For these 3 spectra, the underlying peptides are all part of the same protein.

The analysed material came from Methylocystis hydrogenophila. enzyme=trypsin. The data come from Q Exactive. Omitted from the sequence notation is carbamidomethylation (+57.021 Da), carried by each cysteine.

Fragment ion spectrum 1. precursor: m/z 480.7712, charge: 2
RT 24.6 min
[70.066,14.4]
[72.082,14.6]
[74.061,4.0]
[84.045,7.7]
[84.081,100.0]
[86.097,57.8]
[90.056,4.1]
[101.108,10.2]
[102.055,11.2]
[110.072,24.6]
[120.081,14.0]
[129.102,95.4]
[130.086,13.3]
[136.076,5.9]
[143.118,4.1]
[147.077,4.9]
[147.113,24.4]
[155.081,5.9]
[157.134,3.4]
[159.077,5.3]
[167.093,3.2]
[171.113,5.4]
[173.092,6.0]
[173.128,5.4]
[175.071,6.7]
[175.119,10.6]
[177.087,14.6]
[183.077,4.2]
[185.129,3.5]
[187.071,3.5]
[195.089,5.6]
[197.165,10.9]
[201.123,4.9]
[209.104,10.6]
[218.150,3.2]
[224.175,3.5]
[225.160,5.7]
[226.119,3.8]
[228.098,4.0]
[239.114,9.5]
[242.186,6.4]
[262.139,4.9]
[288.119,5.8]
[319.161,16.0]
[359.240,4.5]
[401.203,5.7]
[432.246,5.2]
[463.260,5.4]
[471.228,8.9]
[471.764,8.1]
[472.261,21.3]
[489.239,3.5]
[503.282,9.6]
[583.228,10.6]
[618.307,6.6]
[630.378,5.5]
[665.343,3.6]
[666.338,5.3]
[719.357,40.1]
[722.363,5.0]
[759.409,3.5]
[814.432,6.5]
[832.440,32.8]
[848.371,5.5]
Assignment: KLTDAIGDK 0.99
Fragment assignments:
- Imm-K-NH3, 84.08
- y1-H2O, 129.10
- Imm-L/I, 86.10
- y7, 719.36
- y8, 832.44
- y1, 147.11
- precursor-NH3^2, 472.26
- y3, 319.16
- y1-NH3, 130.09
- a1, 101.11
- y5, 503.28
- precursor-H2O^2, 471.76
- y6, 618.31
- b8, 814.43
- b2, 242.19
- TDA internal, 288.12
- LTDA internal, 401.20
- b2-NH3, 225.16
- y4, 432.25
- y2, 262.14
- Imm-T, 74.06
- b2-H2O, 224.18

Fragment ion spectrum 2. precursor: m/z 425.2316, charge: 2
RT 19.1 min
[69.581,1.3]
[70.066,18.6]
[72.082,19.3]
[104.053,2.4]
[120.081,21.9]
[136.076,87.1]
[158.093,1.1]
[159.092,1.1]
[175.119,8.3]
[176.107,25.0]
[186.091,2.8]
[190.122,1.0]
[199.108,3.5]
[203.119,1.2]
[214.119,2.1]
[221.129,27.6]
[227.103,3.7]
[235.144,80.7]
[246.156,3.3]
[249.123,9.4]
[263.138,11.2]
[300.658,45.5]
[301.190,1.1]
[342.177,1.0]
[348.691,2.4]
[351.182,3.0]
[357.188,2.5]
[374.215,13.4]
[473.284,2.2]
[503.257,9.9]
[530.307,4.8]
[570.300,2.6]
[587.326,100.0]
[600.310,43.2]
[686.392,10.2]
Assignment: YVGGVQAR 0.99
Fragment assignments:
- y6, 587.33
- Imm-Y, 136.08
- a2, 235.14
- Imm-V, 72.08
- y3, 374.22
- b2, 263.14
- y7, 686.39
- y1, 175.12
- y5, 530.31
- y2, 246.16
- y6-NH3, 570.30
- y3-NH3, 357.19
- y4, 473.28
- VGG internal, 214.12
- y1-NH3, 158.09
- GGVQ internal, 342.18

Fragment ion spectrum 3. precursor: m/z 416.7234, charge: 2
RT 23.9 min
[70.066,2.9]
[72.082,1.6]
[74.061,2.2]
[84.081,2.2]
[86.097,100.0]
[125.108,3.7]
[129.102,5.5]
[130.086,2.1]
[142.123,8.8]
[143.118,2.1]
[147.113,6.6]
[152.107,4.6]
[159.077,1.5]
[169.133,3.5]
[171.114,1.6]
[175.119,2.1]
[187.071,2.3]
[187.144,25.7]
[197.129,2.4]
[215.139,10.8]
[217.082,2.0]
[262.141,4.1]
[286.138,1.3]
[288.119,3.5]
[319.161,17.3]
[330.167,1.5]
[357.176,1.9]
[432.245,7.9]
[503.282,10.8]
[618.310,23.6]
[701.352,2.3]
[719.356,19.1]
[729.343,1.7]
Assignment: LTDAIGDK 0.99
Fragment assignments:
- Imm-L/I, 86.10
- a2, 187.14
- y6, 618.31
- y7, 719.36
- y3, 319.16
- b2, 215.14
- y5, 503.28
- y4, 432.25
- y1, 147.11
- y1-H2O, 129.10
- y2, 262.14
- TDA internal, 288.12
- b2-H2O, 197.13
- DA internal, 187.07
- y7-H2O, 701.35
- Imm-K-NH3, 84.08
- Imm-T, 74.06
- y1-NH3, 130.09
- IG-CO internal, 143.12
- TD internal, 217.08
- DAIG internal, 357.18
- IG internal, 171.11
- DA-CO internal, 159.08
- b3, 330.17
- IGD internal, 286.14

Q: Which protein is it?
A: Enolase (eno, A0A3G8M187, Methylocystis rosea).

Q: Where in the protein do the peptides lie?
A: YVGGVQAR (133-140), KLTDAIGDK (298-306), LTDAIGDK (299-306).

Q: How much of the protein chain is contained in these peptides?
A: Of 427 residues, they cover 17 (4%).